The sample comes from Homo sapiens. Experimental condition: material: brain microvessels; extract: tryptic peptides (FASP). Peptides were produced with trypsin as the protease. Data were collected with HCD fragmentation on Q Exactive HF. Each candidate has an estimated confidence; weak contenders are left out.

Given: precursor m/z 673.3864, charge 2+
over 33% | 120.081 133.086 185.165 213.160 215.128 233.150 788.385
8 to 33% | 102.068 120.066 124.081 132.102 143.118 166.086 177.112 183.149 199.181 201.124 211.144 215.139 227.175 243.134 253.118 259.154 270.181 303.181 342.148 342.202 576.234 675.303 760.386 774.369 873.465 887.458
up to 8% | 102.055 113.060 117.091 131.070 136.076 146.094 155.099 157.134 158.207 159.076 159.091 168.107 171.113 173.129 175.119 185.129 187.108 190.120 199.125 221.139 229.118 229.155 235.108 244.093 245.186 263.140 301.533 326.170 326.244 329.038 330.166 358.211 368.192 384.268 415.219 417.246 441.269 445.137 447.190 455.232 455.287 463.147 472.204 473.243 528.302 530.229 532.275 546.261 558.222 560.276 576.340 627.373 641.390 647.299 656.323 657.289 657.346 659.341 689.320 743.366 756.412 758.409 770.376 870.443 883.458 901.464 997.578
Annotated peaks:
| m/z | ion |
|---|---|
| 120.066 | y1 |
| 233.150 | y2 |
| 213.160 | b2 |
| 342.202 | b3 |
| 473.243 | b4 |
| 560.276 | b5 |
| 675.303 | b6 |
| 788.385 | b7 |
| 887.458 | b8 |
| 102.055 | y1-H2O |
| 215.139 | y2-H2O |
| 455.232 | b4-H2O |
| 657.289 | b6-H2O |
| 770.376 | b7-H2O |
| 185.165 | a2 |
| 760.386 | a7 |
| 326.244 | IVL internal |
| 415.219 | SDIV internal |
| 441.269 | DIVL internal |
| 447.190 | MSDI internal |
| 463.147 | EMSD internal |
Possible sequences:
#1 VLEMSDIVLLIT [99%]
PTMs: none
Molecular formula: C61H108N12O19S
Calculated monoisotopic mass: 1344.7574 Da
Precursor mass error: +0.6 ppm
Explained intensity: 29%
Cleavages seen: 9 of 11
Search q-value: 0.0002
Precursor neutral mass: 1344.758 Da
Order taken from the database: V1-L2